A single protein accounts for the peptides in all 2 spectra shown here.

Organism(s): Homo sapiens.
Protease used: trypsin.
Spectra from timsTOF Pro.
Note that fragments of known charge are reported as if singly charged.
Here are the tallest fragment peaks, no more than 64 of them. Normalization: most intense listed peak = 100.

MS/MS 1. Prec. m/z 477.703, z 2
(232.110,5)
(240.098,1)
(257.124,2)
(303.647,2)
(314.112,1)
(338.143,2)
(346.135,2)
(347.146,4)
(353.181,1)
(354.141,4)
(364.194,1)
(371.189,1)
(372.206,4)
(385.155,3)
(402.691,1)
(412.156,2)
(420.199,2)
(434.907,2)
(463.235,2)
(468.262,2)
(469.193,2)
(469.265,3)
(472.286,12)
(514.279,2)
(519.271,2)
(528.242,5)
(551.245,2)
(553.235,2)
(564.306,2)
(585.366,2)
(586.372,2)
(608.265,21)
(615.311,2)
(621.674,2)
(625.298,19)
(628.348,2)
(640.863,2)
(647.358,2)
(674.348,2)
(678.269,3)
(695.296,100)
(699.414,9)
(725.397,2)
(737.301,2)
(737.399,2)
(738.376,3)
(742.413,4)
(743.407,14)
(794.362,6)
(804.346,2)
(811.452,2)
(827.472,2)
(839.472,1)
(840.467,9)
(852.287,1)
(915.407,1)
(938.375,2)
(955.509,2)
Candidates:
1. C[Carbamidomethyl]VSGMGMGR 99%
Peaks accounted for: {"232.11": "a2", "420.20": "y4", "469.19": "p-NH3^2", "551.25": "y5", "608.27": "y6", "678.27": "y7-NH3", "695.30": "y7", "794.36": "y8"}

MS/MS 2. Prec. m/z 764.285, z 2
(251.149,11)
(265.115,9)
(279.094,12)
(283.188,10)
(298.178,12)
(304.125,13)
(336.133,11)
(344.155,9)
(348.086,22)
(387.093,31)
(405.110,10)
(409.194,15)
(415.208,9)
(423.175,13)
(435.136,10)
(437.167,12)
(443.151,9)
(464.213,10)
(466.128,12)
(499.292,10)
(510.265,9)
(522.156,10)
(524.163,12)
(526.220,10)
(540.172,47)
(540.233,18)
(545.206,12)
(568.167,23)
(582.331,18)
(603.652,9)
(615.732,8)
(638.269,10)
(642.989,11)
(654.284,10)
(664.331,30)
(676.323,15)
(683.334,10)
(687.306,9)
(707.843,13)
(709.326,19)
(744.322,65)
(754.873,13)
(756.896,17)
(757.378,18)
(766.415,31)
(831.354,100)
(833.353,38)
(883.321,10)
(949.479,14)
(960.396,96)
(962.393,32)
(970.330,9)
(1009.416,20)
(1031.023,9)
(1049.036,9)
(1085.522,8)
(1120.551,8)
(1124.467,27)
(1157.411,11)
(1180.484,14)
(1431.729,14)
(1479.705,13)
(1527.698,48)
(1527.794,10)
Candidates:
1. CDEGYESGFMMMK 99%
Peaks accounted for: {"348.09": "b3", "387.09": "b4-H2O", "405.11": "b4", "409.19": "y3", "437.17": "internal-GYES", "540.17": "a5", "540.23": "y4", "568.17": "b5", "687.31": "y5", "744.32": "y6", "831.35": "y7", "960.40": "y8", "970.33": "b9-H2O", "1180.48": "y10"}

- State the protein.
  Fibrillin-1 (FBN1, P35555).